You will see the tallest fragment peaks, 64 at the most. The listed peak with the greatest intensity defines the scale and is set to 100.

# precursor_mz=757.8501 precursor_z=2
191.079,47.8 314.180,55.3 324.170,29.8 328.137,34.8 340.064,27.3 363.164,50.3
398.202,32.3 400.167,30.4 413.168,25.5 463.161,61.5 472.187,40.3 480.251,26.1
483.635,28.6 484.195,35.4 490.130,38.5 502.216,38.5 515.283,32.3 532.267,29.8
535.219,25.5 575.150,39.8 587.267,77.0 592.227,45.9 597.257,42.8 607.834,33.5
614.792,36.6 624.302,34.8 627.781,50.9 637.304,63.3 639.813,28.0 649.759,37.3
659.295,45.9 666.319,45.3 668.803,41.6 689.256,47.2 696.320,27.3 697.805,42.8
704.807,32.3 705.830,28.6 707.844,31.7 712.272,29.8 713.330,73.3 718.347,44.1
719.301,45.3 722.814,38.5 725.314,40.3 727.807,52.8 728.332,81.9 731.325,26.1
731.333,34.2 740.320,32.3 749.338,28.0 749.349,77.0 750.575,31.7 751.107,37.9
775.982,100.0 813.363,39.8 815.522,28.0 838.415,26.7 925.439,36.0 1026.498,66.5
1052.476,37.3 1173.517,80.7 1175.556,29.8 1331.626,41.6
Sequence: ANGVM[Oxidation]TSIQDRYGS
ID confidence: 90%
PTMs: oxidation on M5
Share of listed intensity explained: 23%
Bond coverage: 6 of 13
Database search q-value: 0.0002
Taxon: Mus musculus
Ion assignments:
1173.52,y(10)
587.27,y(10) 2+
713.33,y(13)-H2O 2+
1026.50,y(9)
627.78,y(11)-H2O 2+
597.26,y(5)
472.19,b(5)-NH3
725.31,y(6)
925.44,y(8)
324.17,b(4)-H2O
749.34,precursor-NH3 2+
696.32,b(13)-H2O 2+
838.42,y(7)

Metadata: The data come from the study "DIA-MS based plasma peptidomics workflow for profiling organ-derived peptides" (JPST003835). Species of origin: Mus musculus. Sample conditions: material: pancreas; extract: endogenous peptide extract. Measurement was carried out with no protease digestion. For these measurements the instrument was timsTOF HT.